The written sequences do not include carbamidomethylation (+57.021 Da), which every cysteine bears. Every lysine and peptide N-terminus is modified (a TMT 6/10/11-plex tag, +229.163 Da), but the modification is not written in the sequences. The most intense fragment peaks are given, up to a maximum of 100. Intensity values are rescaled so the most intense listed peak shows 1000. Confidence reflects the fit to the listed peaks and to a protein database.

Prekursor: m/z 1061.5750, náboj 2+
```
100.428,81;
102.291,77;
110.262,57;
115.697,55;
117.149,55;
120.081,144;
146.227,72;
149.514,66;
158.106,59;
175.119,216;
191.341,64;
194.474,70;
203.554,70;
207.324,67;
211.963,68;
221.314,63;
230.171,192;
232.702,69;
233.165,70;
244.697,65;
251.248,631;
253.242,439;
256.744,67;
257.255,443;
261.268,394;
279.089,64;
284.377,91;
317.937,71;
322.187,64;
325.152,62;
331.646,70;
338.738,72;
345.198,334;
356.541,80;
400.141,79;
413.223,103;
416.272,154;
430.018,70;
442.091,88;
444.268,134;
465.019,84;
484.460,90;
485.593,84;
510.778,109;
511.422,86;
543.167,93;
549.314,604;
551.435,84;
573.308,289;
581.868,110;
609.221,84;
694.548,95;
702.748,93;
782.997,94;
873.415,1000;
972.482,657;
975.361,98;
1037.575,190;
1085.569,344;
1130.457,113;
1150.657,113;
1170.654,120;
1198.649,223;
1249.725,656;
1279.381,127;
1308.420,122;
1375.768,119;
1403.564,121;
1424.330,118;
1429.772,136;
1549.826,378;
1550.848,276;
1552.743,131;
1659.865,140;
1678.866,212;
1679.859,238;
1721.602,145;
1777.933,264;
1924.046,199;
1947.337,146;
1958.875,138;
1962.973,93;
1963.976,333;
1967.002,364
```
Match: DVEGQDVLLFIDNIFR (confidence 0.99)
PTMs: only the fixed ones; Mass error: +2.1 ppm; Share of listed intensity explained: 46%; Cleavages seen: 10 of 15; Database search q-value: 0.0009; Protein: ATP synthase subunit beta (MGAL_10B034457, A0A8B6H7T7); Species: Mytilus galloprovincialis; Stretches of unproven order: G4-D6, F10-D12, N13-I14
Explained peaks: immonium F (120.081) | y1 (175.119) | whole tag (230.171) | y2 (322.187) | b1 (345.198) | a2 (416.272) | b2 (444.268) | y8-NH3 2+ (510.778) | y4 (549.314) | b3 (573.308) | b6 (873.415) | b7 (972.482) | y8 (1037.575) | b8 (1085.569) | y9 (1150.657) | a9 (1170.654) | b9 (1198.649) | y10 (1249.725) | y13 (1549.826) | y14 (1678.866) | y14 M+1 (1679.859) | y15 (1777.933)

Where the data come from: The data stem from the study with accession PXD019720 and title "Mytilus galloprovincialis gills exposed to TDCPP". The specimen is from Mytilus galloprovincialis. Recorded for this sample: run type: fraction series; material: gills; mixed conditions: control, solvent control (acetone) and TDCPP 10 µg/L at 7 and 28 days; extract: high pH reversed-phase peptide fraction; fraction: fraction 5. Protease: trypsin. Acquired on LTQ Orbitrap Elite.